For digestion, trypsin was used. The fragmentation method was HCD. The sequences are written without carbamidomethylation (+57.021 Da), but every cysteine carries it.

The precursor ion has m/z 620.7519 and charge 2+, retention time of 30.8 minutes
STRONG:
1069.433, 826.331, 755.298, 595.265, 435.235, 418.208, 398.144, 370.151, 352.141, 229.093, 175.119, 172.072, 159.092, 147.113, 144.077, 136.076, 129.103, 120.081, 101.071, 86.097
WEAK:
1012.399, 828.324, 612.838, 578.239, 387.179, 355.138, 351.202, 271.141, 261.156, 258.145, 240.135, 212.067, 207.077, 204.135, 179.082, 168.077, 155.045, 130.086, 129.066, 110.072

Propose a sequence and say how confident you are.
(carb)-QGWACCPYR 0.99

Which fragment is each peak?
101.071,immonium Q
136.076,immonium Y
144.077,a1
159.092,immonium W
172.072,b1
175.119,y1
212.067,b2-NH3
229.093,b2
387.179,a3
398.144,b3-NH3
418.208,y3-NH3
435.235,y3
578.239,y4-NH3
595.265,y4
755.298,y5
826.331,y6
1069.433,y8

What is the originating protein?
Progranulin (GRN, P28799), residues 539 to 547.

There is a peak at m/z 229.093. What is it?
m/z 229.093 corresponds to b2, i.e. the first 2 residues (QG), charge 1+.

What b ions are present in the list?
b1 and b2.